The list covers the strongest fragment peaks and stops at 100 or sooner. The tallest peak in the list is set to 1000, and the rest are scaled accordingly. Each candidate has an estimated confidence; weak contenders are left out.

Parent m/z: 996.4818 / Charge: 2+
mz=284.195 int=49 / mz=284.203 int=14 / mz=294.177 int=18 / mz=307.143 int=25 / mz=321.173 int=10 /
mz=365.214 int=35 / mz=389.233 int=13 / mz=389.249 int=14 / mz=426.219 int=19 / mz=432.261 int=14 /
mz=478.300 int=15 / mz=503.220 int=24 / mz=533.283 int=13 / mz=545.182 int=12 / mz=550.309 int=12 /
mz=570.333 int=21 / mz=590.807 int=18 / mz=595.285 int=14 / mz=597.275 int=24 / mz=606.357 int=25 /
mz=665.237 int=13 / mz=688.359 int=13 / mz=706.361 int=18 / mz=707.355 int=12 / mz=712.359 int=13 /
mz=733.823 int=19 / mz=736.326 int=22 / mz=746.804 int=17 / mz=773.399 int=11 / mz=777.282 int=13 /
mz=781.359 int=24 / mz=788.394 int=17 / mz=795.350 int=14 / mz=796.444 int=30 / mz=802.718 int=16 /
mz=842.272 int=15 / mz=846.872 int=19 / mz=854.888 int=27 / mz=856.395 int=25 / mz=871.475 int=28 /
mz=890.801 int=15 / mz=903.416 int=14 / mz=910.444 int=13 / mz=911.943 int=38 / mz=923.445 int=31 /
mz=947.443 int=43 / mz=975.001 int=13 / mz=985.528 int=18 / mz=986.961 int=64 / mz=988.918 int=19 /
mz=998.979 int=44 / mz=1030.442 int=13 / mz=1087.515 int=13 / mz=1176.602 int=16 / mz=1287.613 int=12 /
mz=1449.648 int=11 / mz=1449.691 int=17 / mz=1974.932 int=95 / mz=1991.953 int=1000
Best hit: VALMQYGDENQHQLAFK
Confidence in the match: 90%
Calculated mass: 1990.9571 Da; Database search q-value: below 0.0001; Measured neutral mass: 1990.949 Da
Ion assignments:
- b3, 284.195
- y2, 294.177
- y3, 365.214
- y4, 478.300
- y5, 606.357
- b6-H2O, 688.359
- b6, 706.361
- y14^2, 854.888
- y7, 871.475
- b16^2, 923.445
- y8, 985.528
- y12, 1449.691
- prec, 1991.953

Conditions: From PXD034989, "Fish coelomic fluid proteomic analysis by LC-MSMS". Protease used: trypsin. MS/MS acquired on timsTOF Pro.